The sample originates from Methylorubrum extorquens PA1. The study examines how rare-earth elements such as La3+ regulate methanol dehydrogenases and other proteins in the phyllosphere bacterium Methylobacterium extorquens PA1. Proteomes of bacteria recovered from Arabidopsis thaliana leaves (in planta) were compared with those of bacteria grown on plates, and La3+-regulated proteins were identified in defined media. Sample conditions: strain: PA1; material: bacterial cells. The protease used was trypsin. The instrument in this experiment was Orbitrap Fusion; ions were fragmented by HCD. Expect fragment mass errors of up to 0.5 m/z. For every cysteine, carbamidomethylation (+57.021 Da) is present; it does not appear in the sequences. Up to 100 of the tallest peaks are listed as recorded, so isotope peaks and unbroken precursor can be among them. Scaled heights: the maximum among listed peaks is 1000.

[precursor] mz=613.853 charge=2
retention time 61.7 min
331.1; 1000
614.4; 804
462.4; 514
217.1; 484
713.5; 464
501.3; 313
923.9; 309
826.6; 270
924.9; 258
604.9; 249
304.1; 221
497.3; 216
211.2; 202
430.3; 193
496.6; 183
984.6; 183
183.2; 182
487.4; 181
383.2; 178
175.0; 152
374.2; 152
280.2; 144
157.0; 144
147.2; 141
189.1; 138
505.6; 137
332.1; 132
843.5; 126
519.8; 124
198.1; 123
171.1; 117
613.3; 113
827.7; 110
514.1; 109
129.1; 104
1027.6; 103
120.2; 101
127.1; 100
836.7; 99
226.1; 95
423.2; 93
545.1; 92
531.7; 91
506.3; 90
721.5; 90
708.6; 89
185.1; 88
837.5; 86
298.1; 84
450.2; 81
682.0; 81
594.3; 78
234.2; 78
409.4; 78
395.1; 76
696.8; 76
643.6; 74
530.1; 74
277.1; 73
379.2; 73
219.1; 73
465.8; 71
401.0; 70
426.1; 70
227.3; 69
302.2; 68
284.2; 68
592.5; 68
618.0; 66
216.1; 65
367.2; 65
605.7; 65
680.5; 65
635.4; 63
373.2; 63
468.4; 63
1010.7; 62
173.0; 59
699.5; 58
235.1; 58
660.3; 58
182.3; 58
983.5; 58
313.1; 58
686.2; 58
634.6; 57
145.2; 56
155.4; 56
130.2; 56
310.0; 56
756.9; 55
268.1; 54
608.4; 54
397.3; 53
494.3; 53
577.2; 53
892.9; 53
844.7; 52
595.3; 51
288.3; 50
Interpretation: TDSPLVLAVPSK, 0.99
Calculated mass: 1225.6918 Da; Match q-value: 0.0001; From protein: ATP phosphoribosyltransferase (hisG, A0A1P8QWN9); Species: Methylorubrum extorquens; Precursor neutral mass: 1225.691 Da
Peak annotations:
ion	m/z
y1-H2O	129.1
y1	147.2
a2	189.1
y2-H2O	216.1
b2	217.1
y2	234.2
b3	304.1
y3	331.1
a4	373.2
b4-H2O	383.2
y4	430.3
y9^2+	462.4
y5	501.3
b5	514.1
parent-H2O^2+	604.9
y7	713.5
y8	826.6
y8 13C	827.7
y9	923.9
y10	1010.7